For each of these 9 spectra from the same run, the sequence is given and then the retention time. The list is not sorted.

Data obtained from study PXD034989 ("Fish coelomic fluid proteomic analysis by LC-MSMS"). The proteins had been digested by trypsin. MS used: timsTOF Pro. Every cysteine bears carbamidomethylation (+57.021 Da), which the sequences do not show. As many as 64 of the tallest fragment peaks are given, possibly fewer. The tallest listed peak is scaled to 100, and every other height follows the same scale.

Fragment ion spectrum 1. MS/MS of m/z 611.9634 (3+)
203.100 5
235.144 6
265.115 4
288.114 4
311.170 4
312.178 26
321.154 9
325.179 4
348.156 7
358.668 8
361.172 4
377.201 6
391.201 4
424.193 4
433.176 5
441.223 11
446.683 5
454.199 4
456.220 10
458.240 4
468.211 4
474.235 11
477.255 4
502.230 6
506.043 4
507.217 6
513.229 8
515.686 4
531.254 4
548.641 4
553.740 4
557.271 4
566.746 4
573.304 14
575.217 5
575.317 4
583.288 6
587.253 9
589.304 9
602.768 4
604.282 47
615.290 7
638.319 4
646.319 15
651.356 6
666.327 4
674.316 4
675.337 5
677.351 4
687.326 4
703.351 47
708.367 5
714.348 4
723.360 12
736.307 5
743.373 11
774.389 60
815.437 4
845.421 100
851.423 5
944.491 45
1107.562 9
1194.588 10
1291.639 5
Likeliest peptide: TEGTPGPSYVAAVYEHR (0.99)
Assigned peaks:
  312.178 y2
  441.223 y3
  604.282 y4
  703.351 y5
  774.389 y6
  845.421 y7
  944.491 y8
  1107.562 y9
  1194.588 y10
  1291.639 y11
  646.319 y11(2+)
  723.360 y13(2+)
  424.193 y3-17
  587.253 y4-17
  666.327 y12-17(2+)
  714.348 y13-18(2+)
  468.211 b5-18
  203.100 a2
  348.156 internal PSY
  502.230 internal PGPSY
Recorded at 47.4 min

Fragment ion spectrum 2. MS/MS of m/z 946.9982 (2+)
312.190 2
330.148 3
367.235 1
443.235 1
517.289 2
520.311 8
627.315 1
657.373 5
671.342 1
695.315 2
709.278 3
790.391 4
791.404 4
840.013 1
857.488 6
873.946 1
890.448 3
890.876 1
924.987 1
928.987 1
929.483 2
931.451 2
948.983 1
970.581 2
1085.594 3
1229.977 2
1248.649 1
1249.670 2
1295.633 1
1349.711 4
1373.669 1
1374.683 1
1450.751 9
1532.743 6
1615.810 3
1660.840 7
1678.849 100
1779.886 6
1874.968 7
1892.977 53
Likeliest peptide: LTPMTTYDITVHPIYK (0.99)
Assigned peaks:
  520.311 y4
  657.373 y5
  857.488 y7
  970.581 y8
  1085.594 y9
  1248.649 y10
  1349.711 y11
  1450.751 y12
  791.404 y13(2+)
  1678.849 y14
  1779.886 y15
  890.448 y15(2+)
  312.190 b3
  443.235 b4
  1373.669 b12
  873.946 b15(2+)
  1660.840 y14-18
  627.315 b6-18
  790.391 b7-18
  1892.977 prec
  330.148 internal TPM
  1374.683 b12 M+1
Recorded at 65.6 min

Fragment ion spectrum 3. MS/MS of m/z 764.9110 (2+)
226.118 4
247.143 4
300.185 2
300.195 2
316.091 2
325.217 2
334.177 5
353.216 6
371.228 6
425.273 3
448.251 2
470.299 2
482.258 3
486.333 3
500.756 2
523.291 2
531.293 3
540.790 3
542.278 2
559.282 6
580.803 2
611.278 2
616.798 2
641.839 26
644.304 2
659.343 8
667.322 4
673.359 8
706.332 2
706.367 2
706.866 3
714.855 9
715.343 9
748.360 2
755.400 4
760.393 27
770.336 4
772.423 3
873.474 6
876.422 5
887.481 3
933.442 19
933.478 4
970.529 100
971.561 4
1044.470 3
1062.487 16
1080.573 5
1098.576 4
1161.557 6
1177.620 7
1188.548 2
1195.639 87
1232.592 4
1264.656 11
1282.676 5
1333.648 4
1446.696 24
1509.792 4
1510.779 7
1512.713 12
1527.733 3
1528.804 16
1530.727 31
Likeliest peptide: VFSPQPLSQEQLR (0.99)
Assigned peaks:
  673.359 y5
  760.393 y6
  873.474 y7
  970.529 y8
  1098.576 y9
  1195.639 y10
  1282.676 y11
  641.839 y11(2+)
  247.143 b2
  334.177 b3
  559.282 b5
  1080.573 y9-18
  540.790 y9-18(2+)
  1177.620 y10-18
  1264.656 y11-18
  706.367 y12-18(2+)
  706.866 y12-17(2+)
  531.293 a5
  1528.804 prec
  226.118 internal PQ
Recorded at 51.0 min

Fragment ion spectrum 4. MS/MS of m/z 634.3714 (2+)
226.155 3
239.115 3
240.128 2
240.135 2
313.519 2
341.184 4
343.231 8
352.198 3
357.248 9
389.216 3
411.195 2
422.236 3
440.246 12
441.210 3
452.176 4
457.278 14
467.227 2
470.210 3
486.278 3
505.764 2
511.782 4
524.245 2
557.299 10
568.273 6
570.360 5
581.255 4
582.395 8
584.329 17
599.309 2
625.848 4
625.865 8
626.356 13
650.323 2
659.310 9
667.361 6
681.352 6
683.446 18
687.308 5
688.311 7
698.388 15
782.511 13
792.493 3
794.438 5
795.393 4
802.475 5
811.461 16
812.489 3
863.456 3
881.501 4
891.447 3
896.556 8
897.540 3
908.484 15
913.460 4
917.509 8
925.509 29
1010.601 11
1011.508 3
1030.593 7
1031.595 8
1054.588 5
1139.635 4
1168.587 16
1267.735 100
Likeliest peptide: KENNVLLNPVK (0.99)
Assigned peaks:
  343.231 y3
  457.278 y4
  570.360 y5
  683.446 y6
  782.511 y7
  896.556 y8
  1010.601 y9
  1139.635 y10
  698.388 b6
  811.461 b7
  925.509 b8
  511.782 b9(2+)
  440.246 y4-17
  240.135 b2-18
  568.273 b5-17
  681.352 b6-17
  341.184 b6-17(2+)
  794.438 b7-17
  908.484 b8-17
  625.865 prec-17(2+)
  1267.735 prec
Recorded at 26.1 min

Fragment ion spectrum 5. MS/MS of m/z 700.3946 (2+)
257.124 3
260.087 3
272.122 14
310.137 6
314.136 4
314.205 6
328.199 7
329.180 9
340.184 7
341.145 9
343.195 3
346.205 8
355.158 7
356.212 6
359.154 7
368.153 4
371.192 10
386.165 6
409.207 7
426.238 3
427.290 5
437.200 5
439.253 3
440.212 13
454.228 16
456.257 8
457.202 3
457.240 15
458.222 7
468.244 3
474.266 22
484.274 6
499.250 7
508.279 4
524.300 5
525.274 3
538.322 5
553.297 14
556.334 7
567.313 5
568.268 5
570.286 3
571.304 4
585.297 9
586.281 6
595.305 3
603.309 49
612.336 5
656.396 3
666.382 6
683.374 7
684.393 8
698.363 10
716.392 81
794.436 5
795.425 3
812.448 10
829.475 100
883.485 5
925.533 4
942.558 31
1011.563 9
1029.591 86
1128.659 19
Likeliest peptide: GDVVSILLEQQAK (0.99)
Assigned peaks:
  346.205 y3
  474.266 y4
  603.309 y5
  716.392 y6
  829.475 y7
  942.558 y8
  1029.591 y9
  1128.659 y10
  272.122 b3
  371.192 b4
  458.222 b5
  571.304 b6
  684.393 b7
  328.199 y3-18
  329.180 y3-17
  456.257 y4-18
  457.240 y4-17
  585.297 y5-18
  586.281 y5-17
  812.448 y7-17
  925.533 y8-17
  440.212 b5-18
  553.297 b6-18
  666.382 b7-18
  343.195 a4
  656.396 a7
  257.124 internal QQ
  314.205 internal SIL
  368.153 internal EQQ-18
  386.165 internal EQQ
  427.290 internal SILL
  457.202 internal EQQA
  484.274 internal LLEQ
  499.250 internal LEQQ
Recorded at 71.4 min

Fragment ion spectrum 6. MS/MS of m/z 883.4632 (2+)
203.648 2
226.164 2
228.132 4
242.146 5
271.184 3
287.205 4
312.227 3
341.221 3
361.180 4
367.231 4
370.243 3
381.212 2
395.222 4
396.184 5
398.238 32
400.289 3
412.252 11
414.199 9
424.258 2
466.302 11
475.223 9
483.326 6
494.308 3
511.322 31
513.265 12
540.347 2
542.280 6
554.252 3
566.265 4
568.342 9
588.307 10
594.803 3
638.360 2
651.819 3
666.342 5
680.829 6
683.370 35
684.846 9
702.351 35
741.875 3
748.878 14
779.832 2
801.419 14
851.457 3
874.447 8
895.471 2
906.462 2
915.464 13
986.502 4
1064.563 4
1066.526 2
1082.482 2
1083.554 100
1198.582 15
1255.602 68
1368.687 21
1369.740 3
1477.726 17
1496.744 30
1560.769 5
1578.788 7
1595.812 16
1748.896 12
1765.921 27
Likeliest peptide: AVVQLGDPANVNLNADR (0.99)
Assigned peaks:
  361.180 y3
  475.223 y4
  588.307 y5
  702.351 y6
  801.419 y7
  915.464 y8
  986.502 y9
  1083.554 y10
  542.280 y10(2+)
  1198.582 y11
  1255.602 y12
  1368.687 y13
  684.846 y13(2+)
  1496.744 y14
  748.878 y14(2+)
  1595.812 y15
  398.238 b4
  511.322 b5
  568.342 b6
  683.370 b7
  851.457 b9
  1064.563 b11
  1066.526 y10-17
  1578.788 y15-17
  381.212 b4-17
  666.342 b7-17
  370.243 a4
  483.326 a5
  540.347 a6
  874.447 prec-18(2+)
  1765.921 prec
  228.132 internal VQ
  414.199 internal QLGD
Recorded at 59.8 min

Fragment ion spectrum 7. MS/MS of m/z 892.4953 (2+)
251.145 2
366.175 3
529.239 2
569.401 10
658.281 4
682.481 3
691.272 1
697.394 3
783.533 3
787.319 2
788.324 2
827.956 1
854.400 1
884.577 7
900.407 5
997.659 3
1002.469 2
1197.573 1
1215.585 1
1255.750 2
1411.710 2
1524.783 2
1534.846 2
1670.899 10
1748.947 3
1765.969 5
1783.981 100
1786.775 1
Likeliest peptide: LHDYEEITTLPVLLK (0.99)
Assigned peaks:
  569.401 y5
  682.481 y6
  783.533 y7
  884.577 y8
  997.659 y9
  1255.750 y11
  1670.899 y14
  251.145 b2
  366.175 b3
  529.239 b4
  658.281 b5
  787.319 b6
  900.407 b7
  1215.585 b10
  1411.710 b12
  1524.783 b13
  1197.573 b10-18
  1783.981 prec
Recorded at 76.0 min

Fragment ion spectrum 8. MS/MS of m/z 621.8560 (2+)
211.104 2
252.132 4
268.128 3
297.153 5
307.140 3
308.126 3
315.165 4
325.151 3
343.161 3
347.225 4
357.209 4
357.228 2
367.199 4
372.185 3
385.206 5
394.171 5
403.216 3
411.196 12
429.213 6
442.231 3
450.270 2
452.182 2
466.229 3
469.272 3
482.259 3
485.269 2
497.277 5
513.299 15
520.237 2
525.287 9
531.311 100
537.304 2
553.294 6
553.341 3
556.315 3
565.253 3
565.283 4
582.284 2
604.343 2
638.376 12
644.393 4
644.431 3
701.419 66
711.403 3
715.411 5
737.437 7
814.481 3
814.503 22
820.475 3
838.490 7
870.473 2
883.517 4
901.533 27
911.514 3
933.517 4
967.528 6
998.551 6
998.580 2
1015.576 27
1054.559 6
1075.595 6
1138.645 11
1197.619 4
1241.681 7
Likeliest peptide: NLNSLGLPSTVK (0.99)
Assigned peaks:
  347.225 y3
  531.311 y5
  644.393 y6
  701.419 y7
  814.503 y8
  901.533 y9
  1015.576 y10
  429.213 b4
  513.299 y5-18
  883.517 y9-18
  998.551 y10-17
  556.315 y11-17(2+)
  211.104 b2-17
  325.151 b3-17
  411.196 b4-18
  582.284 b6-17
  297.153 internal LNS-18
  315.165 internal LNS
  372.185 internal NSLG
  385.206 internal PSTV
Recorded at 52.4 min

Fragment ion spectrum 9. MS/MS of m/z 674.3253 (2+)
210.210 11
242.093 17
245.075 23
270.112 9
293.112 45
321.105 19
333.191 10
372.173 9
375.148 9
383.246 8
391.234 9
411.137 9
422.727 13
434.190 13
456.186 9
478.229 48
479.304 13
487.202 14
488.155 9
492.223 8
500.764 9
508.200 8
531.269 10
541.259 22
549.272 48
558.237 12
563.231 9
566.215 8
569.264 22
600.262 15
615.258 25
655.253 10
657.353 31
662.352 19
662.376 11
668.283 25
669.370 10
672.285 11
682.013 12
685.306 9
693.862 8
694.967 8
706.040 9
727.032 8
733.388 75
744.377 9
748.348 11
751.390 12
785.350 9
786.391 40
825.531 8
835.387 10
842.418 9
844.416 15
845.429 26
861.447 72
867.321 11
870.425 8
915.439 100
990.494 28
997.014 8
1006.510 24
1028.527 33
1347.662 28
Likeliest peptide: EDLEQALAMAEK (0.99)
Assigned peaks:
  478.229 y4
  549.272 y5
  662.352 y6
  733.388 y7
  861.447 y8
  990.494 y9
  245.075 b2
  487.202 b4
  615.258 b5
  870.425 b8
  531.269 y5-18
  844.416 y8-17
  668.283 b6-18
  842.418 a8
Recorded at 66.3 min